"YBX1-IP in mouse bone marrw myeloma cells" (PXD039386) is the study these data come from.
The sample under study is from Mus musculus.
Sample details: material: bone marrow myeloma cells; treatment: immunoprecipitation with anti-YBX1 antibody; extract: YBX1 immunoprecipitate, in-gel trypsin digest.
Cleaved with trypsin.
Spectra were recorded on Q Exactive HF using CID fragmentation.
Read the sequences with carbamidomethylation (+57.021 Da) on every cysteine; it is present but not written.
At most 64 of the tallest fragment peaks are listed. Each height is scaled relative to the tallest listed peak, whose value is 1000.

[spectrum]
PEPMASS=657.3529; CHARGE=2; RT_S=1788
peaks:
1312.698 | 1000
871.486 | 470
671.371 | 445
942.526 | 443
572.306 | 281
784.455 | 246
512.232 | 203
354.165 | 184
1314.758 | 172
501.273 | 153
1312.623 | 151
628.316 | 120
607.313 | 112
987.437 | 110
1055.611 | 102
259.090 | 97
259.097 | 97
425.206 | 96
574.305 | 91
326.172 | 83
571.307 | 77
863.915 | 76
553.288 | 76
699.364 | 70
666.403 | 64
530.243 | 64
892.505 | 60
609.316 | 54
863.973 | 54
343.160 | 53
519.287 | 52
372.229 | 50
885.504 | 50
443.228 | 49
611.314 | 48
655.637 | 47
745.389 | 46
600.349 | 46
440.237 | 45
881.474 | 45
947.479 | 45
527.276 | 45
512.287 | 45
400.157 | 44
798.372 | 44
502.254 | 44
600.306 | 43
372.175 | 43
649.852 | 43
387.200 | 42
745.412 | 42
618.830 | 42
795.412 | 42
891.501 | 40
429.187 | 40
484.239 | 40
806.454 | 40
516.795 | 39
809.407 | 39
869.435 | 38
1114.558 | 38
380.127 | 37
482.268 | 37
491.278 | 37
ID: EEIASLVAEQPK
ID confidence: 99%
Modified residues: none
Molecular formula: C57H96N14O21
Explained intensity: 44%
Protein: Sorting nexin-9 (Snx9, Q91VH2)
Location: 472-483
Species: Mus musculus
Order not shown by the fragments: Q10-K12
Peak identities: 259.090: b2, 354.165: b3-18, 372.175: b3, 372.229: y3, 425.206: b4-18, 484.239: y4-17, 501.273: y4, 512.232: b5-18, 530.243: b5, 572.306: y5, 671.371: y6, 784.455: y7, 795.412: b8-18, 871.486: y8, 942.526: y9, 1055.611: y10